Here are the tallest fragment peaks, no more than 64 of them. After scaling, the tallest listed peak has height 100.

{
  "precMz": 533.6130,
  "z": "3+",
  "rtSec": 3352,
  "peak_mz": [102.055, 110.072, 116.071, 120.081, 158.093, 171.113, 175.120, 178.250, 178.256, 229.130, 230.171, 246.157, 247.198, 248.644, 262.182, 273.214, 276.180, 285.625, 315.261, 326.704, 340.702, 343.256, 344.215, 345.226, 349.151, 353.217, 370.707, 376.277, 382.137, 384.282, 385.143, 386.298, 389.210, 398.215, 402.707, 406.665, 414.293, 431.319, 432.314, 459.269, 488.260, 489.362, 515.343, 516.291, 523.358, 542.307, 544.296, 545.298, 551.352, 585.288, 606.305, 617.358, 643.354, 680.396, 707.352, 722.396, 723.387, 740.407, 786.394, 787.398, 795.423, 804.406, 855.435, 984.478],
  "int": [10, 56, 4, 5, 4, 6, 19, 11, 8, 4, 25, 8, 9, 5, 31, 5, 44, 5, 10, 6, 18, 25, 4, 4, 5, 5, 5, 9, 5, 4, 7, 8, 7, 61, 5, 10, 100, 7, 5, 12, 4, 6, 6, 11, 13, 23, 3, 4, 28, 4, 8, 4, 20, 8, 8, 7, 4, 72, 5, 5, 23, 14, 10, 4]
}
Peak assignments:
175.120,y1 +R
246.157,y2 +A
345.226,y3 +V
459.269,y4 +N
606.305,y5 +M(ox)
707.352,y6 +T
804.406,y7 +P
402.707,y7^2
343.256,b1 +(tmt)-L
414.293,b2 +A
551.352,b3 +H
276.180,b3^2
680.396,b4 +E
340.702,b4^2
795.423,b5 +D
398.215,b5^2
158.093,y1-NH3
229.130,y2-NH3
542.307,y5-CH4SO
643.354,y6-CH4SO
740.407,y7-CH4SO
786.394,y7-H2O
370.707,y7-CH4SO^2
855.435,y8-CH4SO
984.478,y9-CH4SO
389.210,b5-H2O^2
488.260,b7-H2O^2
315.261,a1
386.298,a2
523.358,a3
171.113,int. VA
382.137,int. HED
102.055,imm. E
110.072,imm. H
230.171,tag ion
Likeliest peptide: (tmt)-LAHEDPTM(ox)NVAR (99%)
Chemical formula: C64[13C]4H112N19[15N]O22S; Theoretical neutral mass: 1597.8085 Da; Backbone bonds with an ion: 11 of 11; From protein: 4-phytase (Dhaf_0453, B8G1Z7); Residues: 441-452; Protein's organism: Desulfitobacterium hafniense; Neutral mass: 1597.817 Da; Peptide ends: one end was not made by the enzyme; Order taken from the database: none

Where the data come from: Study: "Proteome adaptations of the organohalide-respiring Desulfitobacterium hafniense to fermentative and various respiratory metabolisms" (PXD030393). Sample species: Desulfitobacterium hafniense DCB-2. Recorded for this sample: strain: DCB-2; material: cells; extract: OFF-Gel peptide fraction; fraction: 03. Proteins were proteolysed with trypsin. Fragmentation: HCD; instrument: Orbitrap Fusion Lumos.